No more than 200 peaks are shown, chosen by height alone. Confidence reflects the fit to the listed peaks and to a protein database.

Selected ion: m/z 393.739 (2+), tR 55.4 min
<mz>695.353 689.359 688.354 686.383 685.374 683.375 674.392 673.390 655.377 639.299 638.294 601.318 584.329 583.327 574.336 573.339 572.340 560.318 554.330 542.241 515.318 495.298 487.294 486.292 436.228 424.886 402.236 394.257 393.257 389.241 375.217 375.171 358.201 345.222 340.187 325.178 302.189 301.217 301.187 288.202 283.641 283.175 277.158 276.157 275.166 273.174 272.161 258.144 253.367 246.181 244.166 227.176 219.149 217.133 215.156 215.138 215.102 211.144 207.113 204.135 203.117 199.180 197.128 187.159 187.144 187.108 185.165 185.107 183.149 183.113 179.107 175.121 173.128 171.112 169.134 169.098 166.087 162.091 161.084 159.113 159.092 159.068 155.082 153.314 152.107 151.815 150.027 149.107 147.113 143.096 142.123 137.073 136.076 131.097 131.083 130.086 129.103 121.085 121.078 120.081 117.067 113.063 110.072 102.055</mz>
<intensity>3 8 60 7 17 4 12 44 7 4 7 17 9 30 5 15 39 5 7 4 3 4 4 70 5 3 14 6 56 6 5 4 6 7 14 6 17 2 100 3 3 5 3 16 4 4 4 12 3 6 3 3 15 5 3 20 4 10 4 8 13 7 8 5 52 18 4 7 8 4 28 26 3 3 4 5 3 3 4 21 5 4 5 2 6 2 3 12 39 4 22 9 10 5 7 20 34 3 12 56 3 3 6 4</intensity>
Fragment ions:
147.113: y1 +K
204.135: y2 +G
301.187: y3 +P
402.236: y4 +T
515.318: y5 +L
572.340: y6 +G
673.390: y7 +T
215.138: b2 +IT
272.161: b3 +G
486.292: b5 +LT
129.103: y1-H2O
130.086: y1-NH3
187.108: y2-NH3
283.175: y3-H2O
554.330: y6-H2O
655.377: y7-H2O
197.128: b2-H2O
187.144: a2
244.166: a3
155.082: internal PG
171.112: internal GL
302.189: y3 isotope
487.294: b5 isotope
573.339: y6 isotope
674.392: y7 isotope
Peptide: ITGLTPGK (confidence 0.99)
Mods: none
Chemical formula: C35H63N9O11
Cleavages seen: 7 of 7
Protein match: Superoxide dismutase [Cu-Zn] (LOC112287048, A0A7I4EKD8)
Location: 87-94
Protein's organism: Physcomitrium patens
Stretches of unproven order: none

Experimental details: The sample was obtained from Physcomitrium patens. Sample details: material: protonema; treatment: high light; time: 1 h; mixed genotypes: wild type background (plastid roGFP2 sensor line) and gr1 knockout. Protein digestion was performed with trypsin. Spectra were acquired by HCD fragmentation; the instrument was Q Exactive.